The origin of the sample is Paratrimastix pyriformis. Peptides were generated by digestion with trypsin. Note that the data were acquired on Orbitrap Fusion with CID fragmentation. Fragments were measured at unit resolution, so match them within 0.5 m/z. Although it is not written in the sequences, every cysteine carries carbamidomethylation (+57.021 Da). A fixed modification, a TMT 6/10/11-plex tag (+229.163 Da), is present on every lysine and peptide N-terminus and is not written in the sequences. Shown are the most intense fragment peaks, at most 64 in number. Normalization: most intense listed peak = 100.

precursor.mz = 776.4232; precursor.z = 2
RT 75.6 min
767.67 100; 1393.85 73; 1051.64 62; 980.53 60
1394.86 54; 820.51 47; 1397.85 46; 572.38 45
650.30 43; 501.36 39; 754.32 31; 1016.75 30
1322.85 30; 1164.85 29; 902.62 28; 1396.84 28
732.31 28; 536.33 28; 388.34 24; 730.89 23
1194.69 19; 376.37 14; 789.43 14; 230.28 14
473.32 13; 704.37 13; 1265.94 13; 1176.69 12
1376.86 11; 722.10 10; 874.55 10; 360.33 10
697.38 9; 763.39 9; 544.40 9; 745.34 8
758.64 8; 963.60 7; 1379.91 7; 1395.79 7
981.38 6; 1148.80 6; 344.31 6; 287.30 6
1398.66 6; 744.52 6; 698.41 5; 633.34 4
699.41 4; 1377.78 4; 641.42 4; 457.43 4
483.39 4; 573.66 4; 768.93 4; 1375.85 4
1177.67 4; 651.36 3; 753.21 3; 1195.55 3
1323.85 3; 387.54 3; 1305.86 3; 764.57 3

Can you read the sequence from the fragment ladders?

Precursor at m/z 776.4232 and 2+, hence neutral mass 1550.832 Da.

y-ion series, C-terminus onward, starting at 19.018 (water plus a proton):
y1 376.37: +357.35 = K(+229.16)
y2 536.33: +159.96 = C(+57.02)
y3 650.30: +113.97 = N
y4 763.39: +113.09 = L/I
y5 820.51: +57.12 = G
y6 980.53: +160.02 = C(+57.02)
y7 1051.64: +71.11 = A
y8 1164.85: +113.21 = L/I
y9 1265.94: +101.09 = T
Remaining mass between the last y ion and MH+: 285.90 = G with the terminal +229.16

b series, reading in from the N-terminus, initial value a proton (1.007):
b1 287.30: +286.29 = G with the terminal +229.16
b2 388.34: +101.04 = T
b3 501.36: +113.02 = L/I
b4 572.38: +71.02 = A
b5 732.31: +159.93 = C(+57.02)
b6 789.43: +57.12 = G
b7 902.62: +113.19 = L/I
b8 1016.75: +114.13 = N
b9 1176.69: +159.94 = C(+57.02)
Subtract the last b ion from the whole peptide (MH+, less water): 357.14 = K(+229.16)

GTLACGLNCK, calculated mass 1550.831 Da, is the peptide that was matched. The mass differences alone cannot distinguish L from I.

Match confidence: 99%
Fragment ions:
| m/z | ion |
|---|---|
| 287.30 | b1 |
| 360.33 | a2 |
| 376.37 | y1 |
| 388.34 | b2 |
| 473.32 | a3 |
| 483.39 | b3-H2O |
| 501.36 | b3 |
| 536.33 | y2 |
| 544.40 | a4 |
| 572.38 | b4 |
| 650.30 | y3 |
| 651.36 | y3 M+1 |
| 704.37 | a5 |
| 732.31 | b5 |
| 745.34 | y4-H2O |
| 763.39 | y4 |
| 764.57 | y4 M+1 |
| 767.67 | parent-H2O^2+ |
| 789.43 | b6 |
| 820.51 | y5 |
| 874.55 | a7 |
| 902.62 | b7 |
| 963.60 | y6-NH3 |
| 980.53 | y6 |
| 981.38 | y6 M+1 |
| 1016.75 | b8 |
| 1051.64 | y7 |
| 1164.85 | y8 |
| 1176.69 | b9 |
| 1177.67 | b9 M+1 |
| 1265.94 | y9 |